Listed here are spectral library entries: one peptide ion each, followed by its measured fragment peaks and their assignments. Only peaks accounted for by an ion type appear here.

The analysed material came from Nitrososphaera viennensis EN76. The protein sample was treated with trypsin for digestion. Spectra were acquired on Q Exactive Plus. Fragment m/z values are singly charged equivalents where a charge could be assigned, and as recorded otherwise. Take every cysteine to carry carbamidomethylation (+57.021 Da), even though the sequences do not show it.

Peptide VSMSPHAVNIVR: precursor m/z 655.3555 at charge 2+
104.0532 24 immonium M
110.0715 5 immonium H
158.0922 1 y1-NH3
159.1127 7 a2
169.0972 1 b2-H2O
175.1190 14 y1
187.1077 17 b2
191.0847 4 internal SM-CO
207.1237 4 internal PH-CO
209.1028 2 internal HA
219.0801 9 internal SM
235.1190 13 internal PH
274.1871 3 y2
288.1021 1 internal SMS-H2O
300.1367 13 b3-H2O
306.1117 6 internal SMS
306.1542 1 internal PHA
318.1475 4 b3
387.1690 3 b4-H2O
387.2696 1 y3
405.1794 4 b4
501.3146 8 y4
502.2287 1 b5
553.3000 1 y10-H2O++
562.3040 5 y10++
596.8094 2 y11-H2O++
600.3857 11 y5
605.8210 12 y11++
671.4192 35 y6
710.3253 3 b7
808.4780 42 y7
905.5311 100 y8
992.5650 22 y9
1036.5194 1 b10
1123.6132 7 y10
1210.6301 2 y11
1309.7040 37 p
Probability correct: 99%

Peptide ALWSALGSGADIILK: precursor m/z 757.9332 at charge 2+
129.1023 4 y1-H2O
130.0868 2 y1-NH3
147.1128 9 y1
157.1336 21 a2
159.0917 100 immonium W
185.1283 11 b2
256.1078 4 internal WS-H2O
260.1966 12 y2
274.1173 5 internal WS
300.1682 3 internal LW
327.1458 15 internal WSA-H2O
342.2028 2 internal DII
345.1545 2 internal WSA
371.2069 3 b3
373.2803 9 y3
440.2281 5 b4-H2O
458.2398 9 b4
486.3633 11 y4
511.2663 11 b5-H2O
529.2729 4 b5
729.4512 15 y7
816.4767 10 y8
873.5043 76 y9
986.5832 34 y10
1057.6270 18 y11
1144.6573 22 y12
Probability correct: 99%

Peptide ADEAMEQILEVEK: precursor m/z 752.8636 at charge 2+
104.0536 14 immonium M
129.1023 37 y1-H2O
130.0863 11 y1-NH3
147.1128 38 y1
159.0763 25 a2
173.0914 3 internal EA-CO
175.0901 4 internal AM-CO
187.0713 100 b2
201.0871 31 internal EA
201.1234 16 internal EV-CO
203.0853 5 internal AM
217.0811 3 internal DE-CO
229.1168 4 internal EV
245.0766 15 internal DE
258.1094 5 internal EQ
258.1453 16 y2-H2O
261.0904 12 internal ME
276.1552 27 y2
298.1036 14 b3-H2O
314.1166 3 internal EAM-H2O
316.1142 91 b3
332.1277 8 internal EAM
353.1819 7 internal EQI-H2O
369.1411 5 b4-H2O
371.1922 4 internal EQI
375.2234 27 y3
387.1508 45 b4
389.1498 7 internal MEQ
484.2768 4 internal EQIL
486.2540 10 y4-H2O
504.2635 42 y4
518.1906 4 b5
617.3488 48 y5
730.4344 31 y6
841.4659 11 y7-NH3
858.4963 21 y7
888.3794 3 b8
987.5361 74 y8
1118.5743 47 y9
1318.6562 3 y11
Probability correct: 99%

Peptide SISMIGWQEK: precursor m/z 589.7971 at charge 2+
84.0814 20 immonium K-NH3
86.0970 63 immonium L/I
101.0715 3 immonium Q
102.0557 3 immonium E
104.0532 6 immonium M
129.1023 32 y1-H2O
130.0867 4 y1-NH3
147.1129 14 y1
173.1284 100 a2
201.1236 22 b2
270.1436 7 b3-H2O
288.1567 4 b3
647.3131 21 y5
760.3974 14 y6
978.4606 32 y8
Probability correct: 98%

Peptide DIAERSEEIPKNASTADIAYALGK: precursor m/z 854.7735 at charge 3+
186.1223 1 y2-H2O
201.1230 6 a2
204.1342 18 y2
226.1552 28 internal PK
229.1178 6 b2
317.2183 11 y3
388.2546 5 y4
411.2340 3 internal PKNA
551.3171 4 y5
622.3566 1 y6
683.3375 1 b12-NH3++
711.8817 1 y14++
735.4380 2 y7
801.3749 3 b7
850.4722 4 y8
921.5038 7 y9
930.4169 38 b8
1022.5514 5 y10
1043.4999 100 b9
1109.5847 15 y11
1158.5874 1 y22-H2O++
1180.6194 11 y12
1268.6560 3 b11
1294.6586 13 y13
1382.6930 5 b12
1519.8103 9 y15
1827.8804 10 b17
2562.2898 30 p
Probability correct: 99%